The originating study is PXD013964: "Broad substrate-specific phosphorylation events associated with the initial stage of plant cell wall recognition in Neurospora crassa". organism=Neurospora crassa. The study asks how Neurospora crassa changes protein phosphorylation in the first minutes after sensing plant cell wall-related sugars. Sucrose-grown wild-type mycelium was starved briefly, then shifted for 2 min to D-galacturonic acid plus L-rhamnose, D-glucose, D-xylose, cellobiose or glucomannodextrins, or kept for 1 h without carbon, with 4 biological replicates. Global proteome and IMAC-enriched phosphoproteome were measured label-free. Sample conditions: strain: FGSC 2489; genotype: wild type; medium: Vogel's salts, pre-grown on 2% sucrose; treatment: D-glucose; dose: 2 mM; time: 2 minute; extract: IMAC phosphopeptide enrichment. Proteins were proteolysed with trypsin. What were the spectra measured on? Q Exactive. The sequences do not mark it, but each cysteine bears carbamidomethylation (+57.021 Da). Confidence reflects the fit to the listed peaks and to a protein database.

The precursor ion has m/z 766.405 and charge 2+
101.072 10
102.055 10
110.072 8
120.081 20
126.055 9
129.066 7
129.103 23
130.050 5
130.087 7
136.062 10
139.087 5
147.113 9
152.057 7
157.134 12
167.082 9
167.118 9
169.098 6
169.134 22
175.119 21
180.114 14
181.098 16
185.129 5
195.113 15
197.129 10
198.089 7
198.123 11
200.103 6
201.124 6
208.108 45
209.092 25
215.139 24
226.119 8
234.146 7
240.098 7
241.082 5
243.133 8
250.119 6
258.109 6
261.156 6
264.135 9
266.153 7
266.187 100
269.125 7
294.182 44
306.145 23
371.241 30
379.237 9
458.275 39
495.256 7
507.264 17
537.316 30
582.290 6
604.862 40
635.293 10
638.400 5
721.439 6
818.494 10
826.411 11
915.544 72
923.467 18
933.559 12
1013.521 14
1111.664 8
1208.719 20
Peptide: QPPPVPPALPS[Phospho]PVR
How sure: 0.99
Chemical formula: C68H111N18O20P
Calculated monoisotopic mass: 1530.7960 Da
Matched intensity: 58%
From protein: Vacuolar protein sorting-associated protein Vps5 (NCU04137, F5HEM8)
Protein positions: 147-160
Species: Neurospora crassa
Measured neutral mass: 1530.795 Da
Stretches of unproven order: Q1-P2, P3-V5, P6-L9, P10-S11, P12-V13
Peak labels: 101.07 (a1); 157.13 (int. AL-CO); 167.12 (int. PP-CO); 169.10 (int. PA); 169.13 (int. PV-CO); 175.12 (y1); 185.13 (int. AL); 195.11 (int. PP); 197.13 (int. PV); 198.12 (a2); 208.11 (b2-H2O); 209.09 (b2-NH3); 226.12 (b2); 266.15 (int. PPA); 294.18 (int. PPV); 306.15 (b3-NH3); 371.24 (y3); 379.24 (int. PPAL); 458.28 (y9-H3PO4++); 507.26 (y9++); 537.32 (y5-H3PO4); 604.86 (y12-H3PO4++); 635.29 (y5); 721.44 (y7-H3PO4); 818.49 (y8-H3PO4); 915.54 (y9-H3PO4); 1013.52 (y9); 1111.66 (y11-H3PO4); 1208.72 (y12-H3PO4)